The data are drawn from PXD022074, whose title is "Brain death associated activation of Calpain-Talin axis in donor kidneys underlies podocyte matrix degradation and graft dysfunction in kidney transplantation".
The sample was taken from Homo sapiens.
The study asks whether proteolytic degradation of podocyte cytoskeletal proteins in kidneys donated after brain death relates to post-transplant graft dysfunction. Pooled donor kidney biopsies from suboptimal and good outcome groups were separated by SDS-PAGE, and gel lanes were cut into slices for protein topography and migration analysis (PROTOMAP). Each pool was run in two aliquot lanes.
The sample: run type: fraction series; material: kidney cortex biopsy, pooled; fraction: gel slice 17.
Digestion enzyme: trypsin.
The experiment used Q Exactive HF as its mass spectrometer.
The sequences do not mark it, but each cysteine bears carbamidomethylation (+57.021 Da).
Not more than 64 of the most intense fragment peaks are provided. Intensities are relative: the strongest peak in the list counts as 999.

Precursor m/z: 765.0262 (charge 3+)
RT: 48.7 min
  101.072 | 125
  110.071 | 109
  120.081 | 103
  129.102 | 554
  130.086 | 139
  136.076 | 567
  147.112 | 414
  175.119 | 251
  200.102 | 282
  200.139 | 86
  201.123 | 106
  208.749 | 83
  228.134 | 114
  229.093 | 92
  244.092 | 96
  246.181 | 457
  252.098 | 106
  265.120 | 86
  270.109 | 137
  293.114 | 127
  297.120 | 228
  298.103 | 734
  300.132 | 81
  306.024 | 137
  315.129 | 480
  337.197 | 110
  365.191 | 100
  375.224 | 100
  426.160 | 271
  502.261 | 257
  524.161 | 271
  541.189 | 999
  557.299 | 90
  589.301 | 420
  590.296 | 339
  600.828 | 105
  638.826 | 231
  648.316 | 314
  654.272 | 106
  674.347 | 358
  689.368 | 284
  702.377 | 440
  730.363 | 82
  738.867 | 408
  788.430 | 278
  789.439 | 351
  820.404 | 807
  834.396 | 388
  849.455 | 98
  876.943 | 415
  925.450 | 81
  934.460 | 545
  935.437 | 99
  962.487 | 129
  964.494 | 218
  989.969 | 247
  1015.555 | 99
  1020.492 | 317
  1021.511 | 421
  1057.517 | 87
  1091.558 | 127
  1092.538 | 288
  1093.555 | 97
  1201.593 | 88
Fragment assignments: y1 +K at 147.112, y2 +V at 246.181, y3 +E at 375.224, y6 +GTD at 648.316, y7 +W at 834.396, y8 +K at 962.487, y11²⁺ +GEK at 638.826, y12²⁺ +A at 674.347, y13²⁺ +E at 738.867, y14²⁺ +Y at 820.404, y15²⁺ +L at 876.943, y16²⁺ +D at 934.460, b3 +[-17.0265]-QDA at 298.103, b4 +Q at 426.160, b5 +D at 541.189, b6 +L at 654.272, y1-H2O at 129.102, y1-NH3 at 130.086, y13-NH3²⁺ at 730.363, y16-H2O²⁺ at 925.450, y17-NH3²⁺ at 989.969, b5-NH3 at 524.161, a3 at 270.109, int(AQ) at 200.102, int(QD) at 244.092, int(YE) at 293.114, int(DAQ) at 315.129, immonium Q at 101.072, immonium Y at 136.076
Proposed peptides: {"[-17.0265]-QDAQDLYEAGEKKWGTDEVK": "99%"}
Chemical formula: C100H149N25O37
Calculated monoisotopic mass: 2292.0546 Da
Matched intensity: 61%
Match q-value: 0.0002
Protein match: Annexin A4 (ANXA4, P09525)
Residues whose order the peaks leave open: Q1-A3, G10-K12, G15-D17
Likely also present: VAGHPNIVINNAAGNFISPTER (3+), giving y1 at 175.119, b3 at 228.134, b4 at 365.191, y4 at 502.261, b7 at 689.368, y6 at 702.377